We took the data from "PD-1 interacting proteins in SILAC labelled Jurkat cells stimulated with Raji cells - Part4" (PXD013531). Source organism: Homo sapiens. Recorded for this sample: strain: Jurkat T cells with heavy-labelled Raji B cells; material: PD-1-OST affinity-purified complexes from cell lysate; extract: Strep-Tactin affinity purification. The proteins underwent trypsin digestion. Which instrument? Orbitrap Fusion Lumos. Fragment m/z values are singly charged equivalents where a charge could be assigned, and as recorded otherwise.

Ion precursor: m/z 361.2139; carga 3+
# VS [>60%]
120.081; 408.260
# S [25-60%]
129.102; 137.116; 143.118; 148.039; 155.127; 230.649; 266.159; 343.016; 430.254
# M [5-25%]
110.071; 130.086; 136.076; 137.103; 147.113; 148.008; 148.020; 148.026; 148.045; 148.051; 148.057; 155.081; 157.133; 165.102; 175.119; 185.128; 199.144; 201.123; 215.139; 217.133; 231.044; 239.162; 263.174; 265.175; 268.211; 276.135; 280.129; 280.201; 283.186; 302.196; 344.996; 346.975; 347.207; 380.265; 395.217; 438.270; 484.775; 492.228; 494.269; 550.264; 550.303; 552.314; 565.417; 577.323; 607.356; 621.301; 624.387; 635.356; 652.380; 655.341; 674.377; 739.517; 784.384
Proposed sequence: LR(+10.01)QPFFQK(+8.01) (confidence 99%)
Error: -0.0 ppm; Matched intensity: 41%; Bond coverage: 7 of 7; Residues the ladder does not order: none
Ions assigned: imm F (120.081); y1-H2O (137.116); y1 (155.127); b2-NH3 (263.174); y2-H2O (265.175); y2-NH3 (266.159); b2 (280.201); y2 (283.186); a3 (380.265); b3 (408.260); y3 (430.254); y7²⁺ (484.775); y4 (577.323); a5 (624.387); b5-NH3 (635.356); b5 (652.380); y5 (674.377)